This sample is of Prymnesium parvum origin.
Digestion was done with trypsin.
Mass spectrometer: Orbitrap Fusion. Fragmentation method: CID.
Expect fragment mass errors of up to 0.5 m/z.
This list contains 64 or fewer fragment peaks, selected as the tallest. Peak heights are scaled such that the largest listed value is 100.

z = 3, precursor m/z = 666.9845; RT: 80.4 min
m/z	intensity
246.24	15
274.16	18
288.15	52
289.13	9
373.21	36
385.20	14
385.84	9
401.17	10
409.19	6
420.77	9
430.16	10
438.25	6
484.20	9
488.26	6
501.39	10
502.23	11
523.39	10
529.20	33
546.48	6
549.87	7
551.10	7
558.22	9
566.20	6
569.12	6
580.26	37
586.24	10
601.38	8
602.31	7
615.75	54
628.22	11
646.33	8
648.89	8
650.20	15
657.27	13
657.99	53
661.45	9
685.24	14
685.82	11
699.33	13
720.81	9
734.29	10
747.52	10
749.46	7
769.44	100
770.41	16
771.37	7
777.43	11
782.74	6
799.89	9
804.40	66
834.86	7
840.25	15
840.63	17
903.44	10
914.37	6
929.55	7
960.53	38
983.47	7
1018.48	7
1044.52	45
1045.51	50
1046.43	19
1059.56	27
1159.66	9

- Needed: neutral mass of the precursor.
  With 1.00728 as the proton mass, (m/z − 1.00728) × 3 = 1997.932 Da.

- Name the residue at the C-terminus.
  Lysine, i.e. K.

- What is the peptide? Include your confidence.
  DADVTGSVDDAIAPPEAEVK - firm, 99%

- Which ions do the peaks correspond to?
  [(769.44, "y7"), (615.75, "b13++"), (288.15, "y5++"), (580.26, "b12++"), (373.21, "a4 or b8++"), (274.16, "a3"), (840.63, "y17-H2O++ or y8"), (770.41, "y7 iso1"), (246.24, "y2"), (385.20, "y7++"), (502.23, "b5"), (628.22, "b7-H2O or y12++"), (777.43, "b16++"), (401.17, "b4"), (799.89, "y16++"), (720.81, "y14++"), (420.77, "y8++"), (1159.66, "b12"), (484.20, "b5-H2O"), (646.33, "b7"), (749.46, "y15++"), (488.26, "b10++")]

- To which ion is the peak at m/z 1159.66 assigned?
  Ion: b12. m/z: 1159.66. Corresponds to the first 12 residues (DADVTGSVDDAI), charge 1+.

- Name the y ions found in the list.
  y2, y5, y7, y8, y14, y15 and y16.

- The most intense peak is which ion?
  The identity of the m/z 769.44 peak is y7: the last 7 residues (PPEAEVK), charge 1+.

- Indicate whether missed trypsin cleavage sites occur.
  No missed cleavages.